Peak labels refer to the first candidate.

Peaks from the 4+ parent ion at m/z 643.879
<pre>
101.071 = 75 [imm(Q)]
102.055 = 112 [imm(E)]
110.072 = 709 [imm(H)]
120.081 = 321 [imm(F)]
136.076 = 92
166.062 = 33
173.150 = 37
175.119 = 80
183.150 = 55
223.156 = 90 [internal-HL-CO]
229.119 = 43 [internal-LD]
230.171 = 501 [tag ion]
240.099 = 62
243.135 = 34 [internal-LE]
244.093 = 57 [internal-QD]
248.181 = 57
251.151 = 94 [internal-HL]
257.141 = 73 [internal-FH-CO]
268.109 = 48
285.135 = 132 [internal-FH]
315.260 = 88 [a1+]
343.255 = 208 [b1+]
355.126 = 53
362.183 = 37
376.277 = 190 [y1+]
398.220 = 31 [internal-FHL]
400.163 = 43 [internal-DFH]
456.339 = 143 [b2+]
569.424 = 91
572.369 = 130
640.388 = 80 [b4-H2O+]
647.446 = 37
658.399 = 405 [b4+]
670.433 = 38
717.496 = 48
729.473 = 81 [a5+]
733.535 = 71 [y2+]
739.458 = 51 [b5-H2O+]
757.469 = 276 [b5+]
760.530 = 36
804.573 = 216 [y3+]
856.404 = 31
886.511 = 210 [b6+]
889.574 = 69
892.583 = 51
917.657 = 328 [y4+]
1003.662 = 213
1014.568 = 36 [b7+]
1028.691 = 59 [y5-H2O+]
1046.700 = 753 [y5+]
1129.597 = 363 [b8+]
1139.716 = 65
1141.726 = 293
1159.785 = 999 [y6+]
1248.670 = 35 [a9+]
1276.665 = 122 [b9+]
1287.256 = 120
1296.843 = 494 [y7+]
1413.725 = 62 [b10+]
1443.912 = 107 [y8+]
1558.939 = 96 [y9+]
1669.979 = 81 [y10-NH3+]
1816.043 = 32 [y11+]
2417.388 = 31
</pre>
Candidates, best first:
#1 [TMT6plex]-LLDSVEQDFHLEIAK[TMT6plex]K[TMT6plex] (0.99)
Modifications: a TMT 6/10/11-plex tag on the N-terminus, a TMT 6/10/11-plex tag on K15 and a TMT 6/10/11-plex tag on K16
Chemical formula: C109[13C]12H197N24[15N]3O33
Calculated monoisotopic mass: 2571.4881 Da
Cleavages seen: 14 of 15
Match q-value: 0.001
Organism: Homo sapiens
Precursor neutral mass: 2571.487 Da
Order taken from the database: D3-S4

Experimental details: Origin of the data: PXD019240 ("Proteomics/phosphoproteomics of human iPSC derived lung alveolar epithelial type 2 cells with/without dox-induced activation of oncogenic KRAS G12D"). Derived from Homo sapiens. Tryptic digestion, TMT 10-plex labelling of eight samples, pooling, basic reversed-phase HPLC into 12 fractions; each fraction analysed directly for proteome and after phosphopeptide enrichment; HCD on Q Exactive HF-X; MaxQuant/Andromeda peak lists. The enzyme used for digestion was trypsin. Tandem mass spectra were obtained on Q Exactive HF-X. Note that fragments of known charge are reported as if singly charged.